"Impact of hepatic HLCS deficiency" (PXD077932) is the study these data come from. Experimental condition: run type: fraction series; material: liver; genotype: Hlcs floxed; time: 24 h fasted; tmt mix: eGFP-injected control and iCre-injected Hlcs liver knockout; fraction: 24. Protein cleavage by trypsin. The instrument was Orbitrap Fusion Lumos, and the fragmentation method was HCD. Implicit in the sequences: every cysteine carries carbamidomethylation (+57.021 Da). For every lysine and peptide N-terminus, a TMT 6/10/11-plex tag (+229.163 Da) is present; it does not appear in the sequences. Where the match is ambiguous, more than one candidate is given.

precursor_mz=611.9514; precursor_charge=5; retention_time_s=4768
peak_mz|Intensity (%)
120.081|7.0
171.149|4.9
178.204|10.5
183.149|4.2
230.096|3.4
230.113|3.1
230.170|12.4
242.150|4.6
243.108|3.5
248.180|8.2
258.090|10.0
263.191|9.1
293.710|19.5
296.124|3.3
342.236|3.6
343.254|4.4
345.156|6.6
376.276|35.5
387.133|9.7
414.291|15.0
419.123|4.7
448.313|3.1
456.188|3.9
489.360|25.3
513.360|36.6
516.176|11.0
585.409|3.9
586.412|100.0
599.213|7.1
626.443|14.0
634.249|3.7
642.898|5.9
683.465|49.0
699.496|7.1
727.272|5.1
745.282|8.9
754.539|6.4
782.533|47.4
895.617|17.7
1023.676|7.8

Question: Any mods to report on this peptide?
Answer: Negative.

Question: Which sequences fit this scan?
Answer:
* LAVIGVLQNFTVQPCEETQIPLK - secure

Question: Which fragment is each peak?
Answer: y1 (376.28); y2 (489.36); y3 (586.41); y3 2+ (293.71); y4 (699.50); b1 (343.25); b2 (414.29); b3 (513.36); b4 (626.44); b5 (683.47); b6 (782.53); b7 (895.62); b8 (1023.68); a6 (754.54); internal PC-CO (230.10); internal TQ (230.11); internal LQ (242.15); internal QN (243.11); internal PC (258.09); internal PCE (387.13); internal CEE (419.12); internal PCEE (516.18); internal PCEETQ (745.28); imm F (120.08); tag ion (230.17)

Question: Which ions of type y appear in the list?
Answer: y1, y2, y3 and y4.